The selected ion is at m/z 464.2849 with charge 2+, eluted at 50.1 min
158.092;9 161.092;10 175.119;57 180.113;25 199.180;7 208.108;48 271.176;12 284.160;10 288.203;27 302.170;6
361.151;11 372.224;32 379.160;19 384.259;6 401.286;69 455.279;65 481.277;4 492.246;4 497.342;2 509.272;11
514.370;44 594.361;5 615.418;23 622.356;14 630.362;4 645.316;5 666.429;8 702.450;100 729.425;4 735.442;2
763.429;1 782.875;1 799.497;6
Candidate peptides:
  QPSTILLR, probability 0.99
Mods: none
Theoretical neutral mass: 926.5549 Da
Intensity explained: 79%
Cleavages seen: 7 of 7
Peak identities: y1-NH3 at 158.092; y1 at 175.119; b2-H2O at 208.108; y2-NH3 at 271.176; STI-H2O internal at 284.160; y2 at 288.203; STI internal at 302.170; y3-NH3 at 384.259; y3 at 401.286; prec-H2O++ at 455.279; y4-NH3 at 497.342; b5-H2O at 509.272; y4 at 514.370; y5 at 615.418; b6-H2O at 622.356; y6 at 702.450; b7-H2O at 735.442; y7 at 799.497

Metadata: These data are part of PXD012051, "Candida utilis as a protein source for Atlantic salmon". The sample analysed here came from Salmo salar. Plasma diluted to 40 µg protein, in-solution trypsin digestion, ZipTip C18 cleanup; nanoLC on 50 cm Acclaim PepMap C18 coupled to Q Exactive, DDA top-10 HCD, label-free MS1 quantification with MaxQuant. Experimental condition: material: blood plasma. Digestion: trypsin. Measurements were performed with Q Exactive as the instrument.